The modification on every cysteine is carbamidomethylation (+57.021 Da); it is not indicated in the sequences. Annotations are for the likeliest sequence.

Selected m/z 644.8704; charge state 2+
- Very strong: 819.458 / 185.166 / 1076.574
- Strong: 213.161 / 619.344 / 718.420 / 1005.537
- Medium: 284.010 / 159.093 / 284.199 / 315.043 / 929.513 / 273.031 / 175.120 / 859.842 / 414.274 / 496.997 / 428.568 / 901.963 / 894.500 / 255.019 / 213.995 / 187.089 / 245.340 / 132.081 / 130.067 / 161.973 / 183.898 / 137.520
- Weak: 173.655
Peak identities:
175.12 → y_1
619.34 → y_5
718.42 → y_6
819.46 → y_7
1005.54 → y_8
1076.57 → y_9
213.16 → b_2
284.20 → b_3
185.17 → a_2
159.09 → imm. W
Suggested sequence: LVAWTVTEITR
Assignment confidence: 0.99
PTMs: none
Formula: C59H97N15O17
Calculated mass: 1287.7187 Da
Precursor error: +5.9 ppm
Matched intensity: 71%
Cleavages seen: 6 of 10
Protein match: Very-long-chain (3R)-3-hydroxyacyl-CoA dehydratase 1 (HACD1, B0YJ81)
Order taken from the database: L1-V2, T7-T10

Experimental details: Sample origin: Homo sapiens. Fragmentation | HCD.